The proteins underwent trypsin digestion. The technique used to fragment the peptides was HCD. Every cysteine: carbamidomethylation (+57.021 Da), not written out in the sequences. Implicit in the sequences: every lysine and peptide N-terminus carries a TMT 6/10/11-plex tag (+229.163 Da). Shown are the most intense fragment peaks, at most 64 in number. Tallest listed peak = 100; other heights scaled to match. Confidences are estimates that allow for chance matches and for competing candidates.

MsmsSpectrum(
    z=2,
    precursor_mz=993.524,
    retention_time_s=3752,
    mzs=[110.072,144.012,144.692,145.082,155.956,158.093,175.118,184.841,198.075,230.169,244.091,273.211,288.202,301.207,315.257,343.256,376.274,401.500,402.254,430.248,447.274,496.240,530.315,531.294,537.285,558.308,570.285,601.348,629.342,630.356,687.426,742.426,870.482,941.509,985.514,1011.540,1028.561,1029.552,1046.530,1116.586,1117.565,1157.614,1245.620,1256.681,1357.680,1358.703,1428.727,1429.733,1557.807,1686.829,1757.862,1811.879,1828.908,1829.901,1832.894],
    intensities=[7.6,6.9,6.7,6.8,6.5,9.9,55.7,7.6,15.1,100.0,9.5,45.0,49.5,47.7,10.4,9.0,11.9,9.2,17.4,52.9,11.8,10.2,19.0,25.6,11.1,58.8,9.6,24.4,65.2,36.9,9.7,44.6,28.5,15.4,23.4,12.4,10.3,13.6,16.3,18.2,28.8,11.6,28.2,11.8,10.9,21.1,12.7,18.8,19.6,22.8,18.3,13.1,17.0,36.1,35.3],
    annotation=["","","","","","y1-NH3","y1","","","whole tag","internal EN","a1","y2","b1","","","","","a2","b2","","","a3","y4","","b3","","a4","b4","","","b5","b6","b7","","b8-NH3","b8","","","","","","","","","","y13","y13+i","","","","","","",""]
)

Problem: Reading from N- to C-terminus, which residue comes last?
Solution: Arginine [R].

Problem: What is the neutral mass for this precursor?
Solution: The value is 1985.033 Da, the product of (m/z − 1.00728) and 2.

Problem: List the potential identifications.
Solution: AEQALQASQVAENELR (99%)

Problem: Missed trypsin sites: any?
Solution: The peptide contains none.

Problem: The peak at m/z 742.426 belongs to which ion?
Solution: That's b5 at m/z 742.426, in other words the first 5 residues (AEQAL), charge 1+.

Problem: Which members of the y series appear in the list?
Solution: y1, y2, y4 and y13.

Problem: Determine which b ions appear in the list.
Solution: b1, b2, b3, b4, b5, b6, b7 and b8.